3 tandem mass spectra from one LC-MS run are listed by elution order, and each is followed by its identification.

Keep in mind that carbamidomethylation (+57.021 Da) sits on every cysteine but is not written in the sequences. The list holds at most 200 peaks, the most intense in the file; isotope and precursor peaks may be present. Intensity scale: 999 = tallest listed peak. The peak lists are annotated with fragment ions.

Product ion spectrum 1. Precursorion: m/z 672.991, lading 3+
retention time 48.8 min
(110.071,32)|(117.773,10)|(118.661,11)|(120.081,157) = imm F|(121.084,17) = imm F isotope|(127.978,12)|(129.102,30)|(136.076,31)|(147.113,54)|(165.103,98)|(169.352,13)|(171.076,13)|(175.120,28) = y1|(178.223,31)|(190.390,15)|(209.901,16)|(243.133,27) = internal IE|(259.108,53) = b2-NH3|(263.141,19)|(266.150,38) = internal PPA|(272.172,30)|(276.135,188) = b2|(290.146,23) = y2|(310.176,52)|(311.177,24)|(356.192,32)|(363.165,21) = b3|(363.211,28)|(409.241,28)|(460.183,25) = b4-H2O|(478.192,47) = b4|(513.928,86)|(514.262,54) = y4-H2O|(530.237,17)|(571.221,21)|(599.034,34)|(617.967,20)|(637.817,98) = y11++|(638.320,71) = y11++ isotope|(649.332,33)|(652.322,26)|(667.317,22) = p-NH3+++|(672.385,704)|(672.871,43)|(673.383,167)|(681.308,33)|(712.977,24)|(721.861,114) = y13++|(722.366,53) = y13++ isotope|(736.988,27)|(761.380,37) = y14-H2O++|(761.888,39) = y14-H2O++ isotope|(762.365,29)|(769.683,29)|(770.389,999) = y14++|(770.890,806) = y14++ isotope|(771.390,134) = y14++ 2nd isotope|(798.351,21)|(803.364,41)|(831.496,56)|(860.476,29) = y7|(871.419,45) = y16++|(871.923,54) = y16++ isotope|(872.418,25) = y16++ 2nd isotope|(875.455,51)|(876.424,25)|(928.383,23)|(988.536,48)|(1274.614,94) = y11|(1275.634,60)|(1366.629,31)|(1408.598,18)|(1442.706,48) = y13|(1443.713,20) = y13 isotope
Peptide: FQSDPPAPSDDSIKIEDR [0.90]

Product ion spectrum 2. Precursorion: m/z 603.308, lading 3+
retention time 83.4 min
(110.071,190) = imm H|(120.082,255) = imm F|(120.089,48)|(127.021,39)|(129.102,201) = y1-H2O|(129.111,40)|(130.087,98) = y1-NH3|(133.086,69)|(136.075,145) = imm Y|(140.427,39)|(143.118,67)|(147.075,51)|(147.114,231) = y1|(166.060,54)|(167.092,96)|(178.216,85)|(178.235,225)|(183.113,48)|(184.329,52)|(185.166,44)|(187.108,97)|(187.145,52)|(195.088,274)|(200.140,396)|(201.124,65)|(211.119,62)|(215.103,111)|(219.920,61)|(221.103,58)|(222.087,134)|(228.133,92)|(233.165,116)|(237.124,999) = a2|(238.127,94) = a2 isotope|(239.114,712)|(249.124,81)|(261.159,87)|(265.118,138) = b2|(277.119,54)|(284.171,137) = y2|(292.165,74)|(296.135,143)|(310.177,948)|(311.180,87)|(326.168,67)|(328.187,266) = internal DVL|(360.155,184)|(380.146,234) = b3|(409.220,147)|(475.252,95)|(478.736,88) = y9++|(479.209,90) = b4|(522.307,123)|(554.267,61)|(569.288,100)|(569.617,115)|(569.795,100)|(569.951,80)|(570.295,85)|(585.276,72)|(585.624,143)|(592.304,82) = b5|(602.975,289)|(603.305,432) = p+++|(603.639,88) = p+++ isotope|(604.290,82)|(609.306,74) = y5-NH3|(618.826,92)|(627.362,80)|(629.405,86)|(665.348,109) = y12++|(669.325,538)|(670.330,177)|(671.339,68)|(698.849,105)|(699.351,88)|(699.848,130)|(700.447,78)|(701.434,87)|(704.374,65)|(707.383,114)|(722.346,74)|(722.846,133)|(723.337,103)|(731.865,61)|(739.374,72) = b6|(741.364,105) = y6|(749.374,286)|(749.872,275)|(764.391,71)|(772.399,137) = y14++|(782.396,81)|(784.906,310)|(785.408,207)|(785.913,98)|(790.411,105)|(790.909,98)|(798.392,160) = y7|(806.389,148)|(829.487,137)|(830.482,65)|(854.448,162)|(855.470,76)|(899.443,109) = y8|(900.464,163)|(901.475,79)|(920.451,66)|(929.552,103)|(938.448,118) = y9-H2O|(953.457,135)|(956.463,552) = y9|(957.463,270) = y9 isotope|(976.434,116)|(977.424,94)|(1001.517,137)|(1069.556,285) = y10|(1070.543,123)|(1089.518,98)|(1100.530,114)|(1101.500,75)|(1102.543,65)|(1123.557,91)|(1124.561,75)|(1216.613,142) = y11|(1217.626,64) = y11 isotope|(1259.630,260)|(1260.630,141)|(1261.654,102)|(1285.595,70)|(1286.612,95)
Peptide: TYDVLFLGTGDGWVHK [0.99]
Likely co-fragmented peptide: THGLLGQFFHPFDYK (3+), giving b2 239.114, b3 296.135, y2 310.177, b4 409.220, b5 522.307, y5 669.325, b7 707.383, y6 806.389, b8 854.448, y7 953.457, b9 1001.517, y8 1100.530, y10 1285.595

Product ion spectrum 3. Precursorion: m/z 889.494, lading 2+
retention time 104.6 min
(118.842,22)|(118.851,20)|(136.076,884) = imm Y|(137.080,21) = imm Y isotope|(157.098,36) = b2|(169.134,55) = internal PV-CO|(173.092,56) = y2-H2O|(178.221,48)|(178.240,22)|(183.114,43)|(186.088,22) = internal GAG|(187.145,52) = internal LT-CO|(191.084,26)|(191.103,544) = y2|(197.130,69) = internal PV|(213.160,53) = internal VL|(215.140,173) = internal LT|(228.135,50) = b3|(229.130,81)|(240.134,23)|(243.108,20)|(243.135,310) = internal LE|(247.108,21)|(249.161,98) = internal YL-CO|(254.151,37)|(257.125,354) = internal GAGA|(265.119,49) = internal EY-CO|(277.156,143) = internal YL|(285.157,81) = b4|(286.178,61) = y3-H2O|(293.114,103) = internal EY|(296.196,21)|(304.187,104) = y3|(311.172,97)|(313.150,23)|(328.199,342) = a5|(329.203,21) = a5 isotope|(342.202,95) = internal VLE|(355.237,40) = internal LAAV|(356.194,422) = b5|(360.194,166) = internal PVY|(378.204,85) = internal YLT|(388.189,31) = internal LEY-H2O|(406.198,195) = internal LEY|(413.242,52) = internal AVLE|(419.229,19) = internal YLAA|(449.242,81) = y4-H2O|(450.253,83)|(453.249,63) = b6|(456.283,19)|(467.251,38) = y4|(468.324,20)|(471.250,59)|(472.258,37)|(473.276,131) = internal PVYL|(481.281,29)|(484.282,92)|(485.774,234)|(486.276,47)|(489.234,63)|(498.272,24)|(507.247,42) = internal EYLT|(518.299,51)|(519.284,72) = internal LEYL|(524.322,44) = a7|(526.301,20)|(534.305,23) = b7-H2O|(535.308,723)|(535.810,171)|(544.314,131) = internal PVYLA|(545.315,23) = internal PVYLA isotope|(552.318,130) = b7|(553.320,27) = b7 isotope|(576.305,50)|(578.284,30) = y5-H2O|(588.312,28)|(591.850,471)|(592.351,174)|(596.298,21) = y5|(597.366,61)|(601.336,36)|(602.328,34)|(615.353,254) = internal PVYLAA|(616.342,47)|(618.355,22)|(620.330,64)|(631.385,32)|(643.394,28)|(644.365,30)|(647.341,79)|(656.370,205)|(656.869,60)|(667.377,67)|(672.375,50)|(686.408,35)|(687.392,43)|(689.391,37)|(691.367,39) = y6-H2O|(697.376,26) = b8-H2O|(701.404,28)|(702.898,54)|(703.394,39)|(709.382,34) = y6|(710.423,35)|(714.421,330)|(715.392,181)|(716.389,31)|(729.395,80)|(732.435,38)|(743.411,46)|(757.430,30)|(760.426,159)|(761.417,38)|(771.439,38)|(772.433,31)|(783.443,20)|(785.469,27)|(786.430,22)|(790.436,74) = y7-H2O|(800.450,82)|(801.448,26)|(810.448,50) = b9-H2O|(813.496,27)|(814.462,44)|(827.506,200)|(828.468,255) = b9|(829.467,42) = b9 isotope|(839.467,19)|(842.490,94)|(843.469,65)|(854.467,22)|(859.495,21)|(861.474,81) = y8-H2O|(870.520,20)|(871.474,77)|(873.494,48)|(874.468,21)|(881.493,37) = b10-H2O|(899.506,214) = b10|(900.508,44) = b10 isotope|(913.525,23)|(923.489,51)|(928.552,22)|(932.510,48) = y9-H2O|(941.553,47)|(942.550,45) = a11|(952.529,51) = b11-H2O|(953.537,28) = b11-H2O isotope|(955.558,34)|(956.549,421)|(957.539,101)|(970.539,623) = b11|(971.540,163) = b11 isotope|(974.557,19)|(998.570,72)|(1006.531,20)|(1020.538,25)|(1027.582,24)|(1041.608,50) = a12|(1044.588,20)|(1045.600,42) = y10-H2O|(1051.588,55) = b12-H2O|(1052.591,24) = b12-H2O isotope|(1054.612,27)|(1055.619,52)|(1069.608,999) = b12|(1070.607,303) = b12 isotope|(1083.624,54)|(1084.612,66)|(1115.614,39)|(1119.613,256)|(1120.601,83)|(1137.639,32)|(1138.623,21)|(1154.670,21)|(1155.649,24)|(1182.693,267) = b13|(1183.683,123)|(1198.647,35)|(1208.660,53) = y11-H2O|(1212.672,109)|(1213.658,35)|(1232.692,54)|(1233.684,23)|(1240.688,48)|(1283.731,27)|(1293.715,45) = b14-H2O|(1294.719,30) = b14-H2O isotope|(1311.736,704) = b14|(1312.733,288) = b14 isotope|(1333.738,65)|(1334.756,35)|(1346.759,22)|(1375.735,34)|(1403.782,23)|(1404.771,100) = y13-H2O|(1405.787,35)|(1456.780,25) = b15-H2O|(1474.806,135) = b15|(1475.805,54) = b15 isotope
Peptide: VGAGAPVYLAAVLEYLTA [0.99]

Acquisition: Cleaved with trypsin. Instrument = Orbitrap Fusion Lumos; fragmentation = HCD.